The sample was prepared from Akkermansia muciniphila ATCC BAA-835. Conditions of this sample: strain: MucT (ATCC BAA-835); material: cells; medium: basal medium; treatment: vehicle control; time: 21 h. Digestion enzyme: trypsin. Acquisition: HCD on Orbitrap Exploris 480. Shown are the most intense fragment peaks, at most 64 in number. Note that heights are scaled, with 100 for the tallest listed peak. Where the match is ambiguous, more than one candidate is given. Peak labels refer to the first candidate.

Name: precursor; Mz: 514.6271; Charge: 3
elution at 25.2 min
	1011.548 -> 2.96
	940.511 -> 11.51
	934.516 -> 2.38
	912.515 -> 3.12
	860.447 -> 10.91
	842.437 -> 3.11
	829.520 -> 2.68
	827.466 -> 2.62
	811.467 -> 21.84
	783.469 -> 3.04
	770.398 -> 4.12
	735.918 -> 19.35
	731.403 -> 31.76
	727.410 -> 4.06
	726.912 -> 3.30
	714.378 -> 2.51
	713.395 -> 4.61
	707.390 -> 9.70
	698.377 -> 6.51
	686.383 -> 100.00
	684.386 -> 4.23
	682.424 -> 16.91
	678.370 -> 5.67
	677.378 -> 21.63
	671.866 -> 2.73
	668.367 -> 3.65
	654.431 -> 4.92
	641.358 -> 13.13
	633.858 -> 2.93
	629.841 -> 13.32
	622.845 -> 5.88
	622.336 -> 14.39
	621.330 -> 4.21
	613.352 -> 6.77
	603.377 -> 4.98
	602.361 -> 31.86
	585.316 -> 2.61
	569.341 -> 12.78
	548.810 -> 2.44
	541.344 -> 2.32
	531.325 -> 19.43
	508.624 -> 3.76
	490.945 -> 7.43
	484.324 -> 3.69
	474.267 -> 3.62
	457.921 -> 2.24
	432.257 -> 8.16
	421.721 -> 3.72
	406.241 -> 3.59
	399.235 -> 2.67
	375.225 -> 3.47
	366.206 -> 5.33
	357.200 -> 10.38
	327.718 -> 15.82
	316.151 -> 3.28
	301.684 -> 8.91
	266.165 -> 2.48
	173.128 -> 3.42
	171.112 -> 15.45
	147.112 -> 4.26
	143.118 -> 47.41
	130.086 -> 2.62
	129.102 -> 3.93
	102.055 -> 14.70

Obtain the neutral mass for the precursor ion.
First m/z − 1.00728, then × 3: 1540.859 Da.

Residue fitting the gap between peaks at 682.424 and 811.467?
The distance between the peaks is 129.043, which fits the residue mass of glutamate (E), 129.043.

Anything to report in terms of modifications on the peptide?
No.

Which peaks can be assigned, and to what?
y1 +K 147.112 | y3 +RE 432.257 | y4 +V 531.325 | y4(2+) 266.165 | y5 +A 602.361 | y5(2+) 301.684 | y6 +E 731.403 | y6(2+) 366.206 | y7 +E 860.447 | y10(2+) +REL 629.841 | y11(2+) +I 686.383 | y11(3+) 457.921 | y12(2+) +V 735.918 | y12(3+) 490.945 | b2 +AV 171.112 | b5 +IRE 569.341 | b6 +L 682.424 | b7 +E 811.467 | b7(2+) 406.241 | b8 +E 940.511 | b9 +A 1011.548 | b11(2+) +VR 633.858 | b12(2+) +E 698.377 | y1-H2O 129.102 | y1-NH3 130.086 | y6-H2O 713.395 | y6-NH3 714.378 | y6-H2O(2+) 357.200 | y7-H2O 842.437 | y7-H2O(2+) 421.721 | y10-NH3(2+) 621.330 | y11-H2O(2+) 677.378 | y12-H2O(2+) 726.912 | y12-NH3(2+) 727.410 | a2 143.118 | a5 541.344 | a6 654.431 | a7 783.469 | a8 912.515 | p-H2O(3+) 508.624 | internal IRE 399.235 | E immonium 102.055

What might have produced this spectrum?
- AVIRELEEAVREK (prob. 0.99)